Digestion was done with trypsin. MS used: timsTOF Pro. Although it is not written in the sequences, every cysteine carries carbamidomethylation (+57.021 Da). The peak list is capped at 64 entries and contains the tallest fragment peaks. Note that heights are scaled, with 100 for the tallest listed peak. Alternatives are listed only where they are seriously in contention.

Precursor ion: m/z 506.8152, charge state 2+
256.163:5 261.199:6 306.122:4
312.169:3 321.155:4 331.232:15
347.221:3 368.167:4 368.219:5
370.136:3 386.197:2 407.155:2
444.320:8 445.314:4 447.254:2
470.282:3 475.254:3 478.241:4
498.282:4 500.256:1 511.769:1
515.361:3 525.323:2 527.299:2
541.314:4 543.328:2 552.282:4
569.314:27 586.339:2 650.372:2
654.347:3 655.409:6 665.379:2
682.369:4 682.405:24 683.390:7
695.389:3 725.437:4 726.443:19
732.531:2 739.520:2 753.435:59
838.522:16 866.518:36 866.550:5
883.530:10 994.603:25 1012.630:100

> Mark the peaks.
y3 = 331.232, y4 = 444.320, y5 = 515.361, b4 = 498.282, b5 = 569.314, b6 = 682.405, b7 = 753.435, b8 = 866.518, b3-NH3 = 368.167, b5-NH3 = 552.282, b6-NH3 = 665.379, b7-H2O^2 = 368.219, a4 = 470.282, a8 = 838.522, parent = 1012.630

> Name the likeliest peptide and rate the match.
* RNNLALALK	0.99

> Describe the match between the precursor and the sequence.
Using the theoretical m/z of 506.8167, one obtains an error of -3.0 ppm.

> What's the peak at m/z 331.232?
m/z 331.232 is assigned as y3, that is, the last 3 residues (ALK), charge 1+.

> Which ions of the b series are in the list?
b4, b5, b6, b7 and b8.